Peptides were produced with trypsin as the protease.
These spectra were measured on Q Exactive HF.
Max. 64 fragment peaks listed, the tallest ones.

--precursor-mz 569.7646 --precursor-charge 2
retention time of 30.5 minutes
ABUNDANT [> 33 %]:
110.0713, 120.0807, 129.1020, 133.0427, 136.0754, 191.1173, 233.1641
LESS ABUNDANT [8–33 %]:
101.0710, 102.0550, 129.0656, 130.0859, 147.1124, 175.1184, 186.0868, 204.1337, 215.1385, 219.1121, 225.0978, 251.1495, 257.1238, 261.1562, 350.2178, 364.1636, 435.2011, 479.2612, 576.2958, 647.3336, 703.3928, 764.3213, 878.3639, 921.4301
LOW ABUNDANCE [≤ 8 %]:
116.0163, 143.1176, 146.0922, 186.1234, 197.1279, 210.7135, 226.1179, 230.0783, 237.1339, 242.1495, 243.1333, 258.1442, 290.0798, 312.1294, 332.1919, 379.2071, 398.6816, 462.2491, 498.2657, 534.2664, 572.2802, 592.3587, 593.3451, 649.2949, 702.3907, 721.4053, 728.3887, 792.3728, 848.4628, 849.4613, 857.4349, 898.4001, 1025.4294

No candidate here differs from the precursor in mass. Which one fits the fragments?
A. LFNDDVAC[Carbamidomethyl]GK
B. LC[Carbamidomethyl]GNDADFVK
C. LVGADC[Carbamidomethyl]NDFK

Final answer: A, LFNDDVAC[Carbamidomethyl]GK. Totals of matched b and y ions: 10 for A, 2 for B and 2 for C.

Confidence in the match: confident, 99%
Matched peaks: 120.0807 = imm. F | 129.1020 = y1-H2O | 130.0859 = y1-NH3 | 133.0427 = imm. C(cam) | 147.1124 = y1 | 186.1234 = y2-H2O | 204.1337 = y2 | 233.1641 = a2 | 261.1562 = b2 | 364.1636 = y3 | 435.2011 = y4 | 534.2664 = y5 | 649.2949 = y6 | 764.3213 = y7 | 878.3639 = y8 | 1025.4294 = y9